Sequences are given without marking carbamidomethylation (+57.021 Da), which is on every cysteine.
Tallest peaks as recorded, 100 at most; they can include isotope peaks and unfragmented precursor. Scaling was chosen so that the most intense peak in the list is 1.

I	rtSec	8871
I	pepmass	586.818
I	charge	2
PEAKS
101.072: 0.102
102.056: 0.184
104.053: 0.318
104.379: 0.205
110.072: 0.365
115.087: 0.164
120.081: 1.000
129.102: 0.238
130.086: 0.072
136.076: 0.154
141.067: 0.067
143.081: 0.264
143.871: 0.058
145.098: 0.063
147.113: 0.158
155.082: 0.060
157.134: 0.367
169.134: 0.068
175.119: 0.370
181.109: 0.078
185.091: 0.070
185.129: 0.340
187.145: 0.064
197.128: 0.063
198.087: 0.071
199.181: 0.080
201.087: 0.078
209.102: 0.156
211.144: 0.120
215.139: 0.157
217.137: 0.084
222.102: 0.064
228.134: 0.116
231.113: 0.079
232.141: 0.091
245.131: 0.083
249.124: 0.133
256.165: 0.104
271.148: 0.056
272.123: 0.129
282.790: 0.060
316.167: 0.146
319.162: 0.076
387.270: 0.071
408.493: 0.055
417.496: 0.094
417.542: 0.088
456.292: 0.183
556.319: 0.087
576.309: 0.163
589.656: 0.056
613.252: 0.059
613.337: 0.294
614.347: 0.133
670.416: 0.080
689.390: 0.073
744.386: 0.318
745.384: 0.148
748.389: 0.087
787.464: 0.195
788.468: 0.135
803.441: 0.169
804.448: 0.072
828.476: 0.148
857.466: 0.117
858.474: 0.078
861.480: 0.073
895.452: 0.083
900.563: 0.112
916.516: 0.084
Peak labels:
175.12,y1
556.32,y5
613.34,y6
744.39,y7
857.47,y8
185.13,b2
316.17,b3
157.13,a2
104.05,imm. M
745.38,y7 13C
858.47,y8 13C
Proposed sequence: ALMLMGPAVNR (0.99)
PTMs: none | Theoretical neutral mass: 1171.6206 Da | Cleavages seen: 6 of 10 | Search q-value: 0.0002 | Organism: Bordetella bronchiseptica
Probably mixed in: AAIINLSSVAGR/2 at m/z 586.34, with b2 143.08, y2 232.14, b3 256.17, y6 576.31, y7 689.39, y8 803.44, y9 916.52

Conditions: The sample is from Bordetella bronchiseptica. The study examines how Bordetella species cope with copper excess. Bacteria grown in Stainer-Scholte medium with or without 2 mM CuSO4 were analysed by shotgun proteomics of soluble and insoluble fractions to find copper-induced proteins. Sample details: material: cells; medium: Stainer-Scholte medium. Digested with trypsin. Measured on Q Exactive.